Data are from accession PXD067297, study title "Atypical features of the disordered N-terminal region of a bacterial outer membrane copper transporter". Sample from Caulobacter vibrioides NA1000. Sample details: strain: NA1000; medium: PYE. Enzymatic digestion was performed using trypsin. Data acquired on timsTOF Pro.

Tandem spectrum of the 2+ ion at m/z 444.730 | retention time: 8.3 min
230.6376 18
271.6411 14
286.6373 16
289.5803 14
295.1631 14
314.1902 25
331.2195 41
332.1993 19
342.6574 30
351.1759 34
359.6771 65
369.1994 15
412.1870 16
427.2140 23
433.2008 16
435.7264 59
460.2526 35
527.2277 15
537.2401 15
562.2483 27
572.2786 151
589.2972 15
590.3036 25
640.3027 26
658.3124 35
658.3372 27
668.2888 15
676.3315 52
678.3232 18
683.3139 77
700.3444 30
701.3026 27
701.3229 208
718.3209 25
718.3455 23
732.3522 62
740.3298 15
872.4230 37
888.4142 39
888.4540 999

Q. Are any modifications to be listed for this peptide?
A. None.

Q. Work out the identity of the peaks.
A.
mz,ion
331.22,y2 +RR
589.30,y4 +EE
718.35,y5 +E
359.68,y5++
314.19,y2-NH3
572.28,y4-NH3
286.64,y4-NH3++
700.34,y5-H2O
701.32,y5-NH3
435.73,p-H2O++
888.45,p

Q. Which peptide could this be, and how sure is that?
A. GLEEERR
Confidence: strong